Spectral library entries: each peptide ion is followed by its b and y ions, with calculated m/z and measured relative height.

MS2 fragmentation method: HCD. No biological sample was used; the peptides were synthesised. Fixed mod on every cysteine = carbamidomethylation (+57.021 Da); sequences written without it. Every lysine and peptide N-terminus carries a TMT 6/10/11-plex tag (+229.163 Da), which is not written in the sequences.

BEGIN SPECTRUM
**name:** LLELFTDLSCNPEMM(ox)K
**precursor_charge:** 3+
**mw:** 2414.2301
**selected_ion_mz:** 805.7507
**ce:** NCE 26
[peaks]
• 376.276 — 58 (y1)
• 440.727 — 100 (y5^2+)
• 497.749 — 15 (y6^2+)
• 523.311 — 27 (y2)
• 577.764 — 15 (y7^2+)
• 654.352 — 40 (y3)
• 698.465 — 31 (b4)
• 783.394 — 16 (y4)
• 845.533 — 29 (b5)
• 880.447 — 97 (y5)
• 946.581 — 11 (b6)
• 994.490 — 33 (y6)
• 1061.608 — 77 (b7)
• 1174.692 — 28 (b8)
• 1261.724 — 28 (b9)
• 1535.798 — 32 (b11)
END SPECTRUM

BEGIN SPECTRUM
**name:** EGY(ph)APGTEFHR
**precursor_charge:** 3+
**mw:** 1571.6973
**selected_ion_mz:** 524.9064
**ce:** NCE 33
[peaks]
• 156.593 — 3 (y2^2+)
• 175.119 — 23 (y1)
• 230.127 — 3 (y3^2+)
• 294.648 — 2 (y4^2+)
• 312.178 — 13 (y2)
• 345.172 — 9 (y5^2+)
• 359.213 — 6 (b1)
• 373.683 — 2 (y6^2+)
• 416.234 — 23 (b2)
• 422.209 — 35 (y7^2+)
• 459.246 — 27 (y3)
• 588.289 — 20 (y4)
• 659.264 — 52 (b3)
• 689.337 — 23 (y5)
• 730.301 — 100 (b4)
• 746.358 — 32 (y6)
• 843.411 — 12 (y7)
• 884.375 — 7 (b6)
END SPECTRUM

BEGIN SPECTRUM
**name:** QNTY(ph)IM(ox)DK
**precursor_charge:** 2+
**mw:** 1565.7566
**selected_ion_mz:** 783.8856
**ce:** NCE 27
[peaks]
• 358.229 — 29 (b1)
• 376.276 — 100 (y1)
• 472.272 — 16 (b2)
• 491.303 — 10 (y2)
• 573.319 — 8 (b3)
• 638.338 — 4 (y3)
• 816.349 — 6 (b4)
• 929.433 — 6 (b5)
• 994.452 — 3 (y5)
• 1076.469 — 3 (b6)
• 1095.500 — 6 (y6)
• 1191.495 — 35 (b7)
• 1209.542 — 12 (y7)
END SPECTRUM

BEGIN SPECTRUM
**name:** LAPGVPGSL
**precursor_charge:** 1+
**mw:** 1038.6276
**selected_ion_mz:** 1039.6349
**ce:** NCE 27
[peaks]
• 343.254 — 11 (b1)
• 373.208 — 26 (y4)
• 414.291 — 45 (b2)
• 472.277 — 1 (y5)
• 511.344 — 1 (b3)
• 568.366 — 10 (b4)
• 626.351 — 32 (y7)
• 667.434 — 100 (b5)
• 697.388 — 12 (y8)
• 821.508 — 2 (b7)
• 908.540 — 4 (b8)
END SPECTRUM

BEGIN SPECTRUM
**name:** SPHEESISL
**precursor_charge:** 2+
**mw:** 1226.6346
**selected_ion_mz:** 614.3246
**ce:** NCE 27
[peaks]
• 219.134 — 12 (y2)
• 317.202 — 2 (b1)
• 340.682 — 7 (b4^2+)
• 405.203 — 29 (b5^2+)
• 419.250 — 1 (y4)
• 448.719 — 100 (b6^2+)
• 505.261 — 24 (b7^2+)
• 548.777 — 55 (b8^2+)
• 551.314 — 7 (b3)
• 680.357 — 5 (b4)
• 809.399 — 7 (b5)
• 896.431 — 5 (b6)
• 1009.515 — 5 (b7)
END SPECTRUM

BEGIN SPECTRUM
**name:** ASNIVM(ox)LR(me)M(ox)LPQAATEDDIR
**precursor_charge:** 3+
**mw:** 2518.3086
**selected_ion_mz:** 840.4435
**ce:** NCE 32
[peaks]
• 175.119 — 12 (y1)
• 288.203 — 100 (y2)
• 301.207 — 59 (b1)
• 388.239 — 19 (b2)
• 403.230 — 11 (y3)
• 502.282 — 17 (b3)
• 518.257 — 3 (y4)
• 558.270 — 3 (y10^2+)
• 572.839 — 2 (b8^2+)
• 615.366 — 59 (b4)
• 702.899 — 2 (b10^2+)
• 714.435 — 50 (b5)
• 748.347 — 1 (y6)
• 815.455 — 47 (b12^2+)
• 850.973 — 1 (b13^2+)
• 861.470 — 42 (b6)
• 886.492 — 3 (b14^2+)
• 890.421 — 2 (y8)
• 974.554 — 19 (b7)
• 1001.537 — 1 (b16^2+)
• 1059.050 — 4 (b17^2+)
• 1110.062 — 4 (y19^2+)
• 1115.533 — 14 (y10)
• 1116.564 — 46 (b18^2+)
• 1228.617 — 3 (y11)
END SPECTRUM